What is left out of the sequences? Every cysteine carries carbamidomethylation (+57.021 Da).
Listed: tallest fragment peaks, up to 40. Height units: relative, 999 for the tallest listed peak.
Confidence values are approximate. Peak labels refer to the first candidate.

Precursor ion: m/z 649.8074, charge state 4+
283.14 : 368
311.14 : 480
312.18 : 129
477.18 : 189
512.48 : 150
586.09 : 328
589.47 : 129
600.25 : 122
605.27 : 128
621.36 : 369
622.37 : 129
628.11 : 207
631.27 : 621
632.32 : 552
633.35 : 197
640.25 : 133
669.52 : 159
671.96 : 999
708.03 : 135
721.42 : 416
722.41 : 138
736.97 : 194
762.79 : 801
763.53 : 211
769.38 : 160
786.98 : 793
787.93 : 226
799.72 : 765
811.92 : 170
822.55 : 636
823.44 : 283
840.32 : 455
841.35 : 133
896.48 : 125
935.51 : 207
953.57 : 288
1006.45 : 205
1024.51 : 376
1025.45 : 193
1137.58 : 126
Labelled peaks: y10++ = 621.36, y11++ +T = 671.96, y12++ +V = 721.42, y13++ +M = 786.98, y14++ +A = 822.55, y20+++ = 762.79, y21+++ +F = 811.92, b2 +YF = 311.14, b5 +TDL = 640.25, b6 +E = 769.38, b7 +A = 840.32, b8 +L = 953.57, b9 +A = 1024.51, b11++ +MV = 628.11, b9-H2O = 1006.45, b10-H2O = 1137.58, b12-H2O++ = 669.52, a2 = 283.14, b8-H2O or y7-NH3 = 935.51, b7 iso1 = 841.35, b9 iso1 = 1025.45
Suggested sequence: YFTDLEALAMVTAAFCHDIDHR
Probability correct: 99%
Calculated mass: 2595.1886 Da
Error: +4.6 ppm
Bond coverage: 10 of 21
Protein: Phosphodiesterase (Pde6a, D3Z8C9)
Location: 583-604
Species: Rattus norvegicus
Neutral mass: 2595.200 Da
Order taken from the database: T3-L5, A13-R22

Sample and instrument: Taxon: Rattus norvegicus. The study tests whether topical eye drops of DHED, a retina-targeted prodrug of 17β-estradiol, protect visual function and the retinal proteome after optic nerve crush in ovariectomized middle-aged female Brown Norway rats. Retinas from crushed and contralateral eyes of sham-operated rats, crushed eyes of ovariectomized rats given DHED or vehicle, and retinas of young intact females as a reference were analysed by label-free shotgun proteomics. Cleaved with trypsin. Which instrument? LTQ Orbitrap Velos. The fragment scans are low resolution (about ±0.5 m/z).